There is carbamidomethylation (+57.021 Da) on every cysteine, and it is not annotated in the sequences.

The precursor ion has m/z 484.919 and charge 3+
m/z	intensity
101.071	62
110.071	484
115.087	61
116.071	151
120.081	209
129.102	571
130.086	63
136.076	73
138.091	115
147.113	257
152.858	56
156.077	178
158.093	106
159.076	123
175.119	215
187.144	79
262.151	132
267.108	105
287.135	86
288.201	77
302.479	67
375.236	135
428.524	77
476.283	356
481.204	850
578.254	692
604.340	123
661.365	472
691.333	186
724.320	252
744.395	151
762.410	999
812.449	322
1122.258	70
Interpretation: HEVDPITGQTISR, probability 0.99
Modified residues: none; Formula: C61H101N19O22; Monoisotopic mass: 1451.7369 Da; Backbone bonds with an ion: 10 of 12; Protein match: beta-galactosidase (BKM63_11295, A0A1J7BU21); Location: 367-379; Taxon: Flavobacterium johnsoniae; Residues whose order the peaks leave open: H1-E2, V3-D4
Assigned peaks: 175.119 y1; 262.151 y2; 375.236 y3; 476.283 y4; 604.340 y5; 661.365 y6; 762.410 y7; 267.108 b2; 481.204 b4; 578.254 b5; 691.333 b6; 158.093 y1-NH3; 744.395 y7-H2O; 159.076 internal-TG; 287.135 internal-TGQ; 101.071 Imm-Q; 110.071 Imm-H

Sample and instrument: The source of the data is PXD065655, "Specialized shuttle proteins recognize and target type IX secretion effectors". The sample analysed here came from Flavobacterium johnsoniae. Conditions of this sample: strain: CJ1827 (streptomycin-resistant derivative of ATCC 17061); material: cell lysate; medium: Casitone Yeast Extract (CYE); extract: anti-GFP co-immunoprecipitation after DSSO cross-linking. Protein digestion was performed with trypsin. The spectra were recorded on Q Exactive Plus. Fragment peaks have been charge-reduced to 1+ wherever their charge could be determined.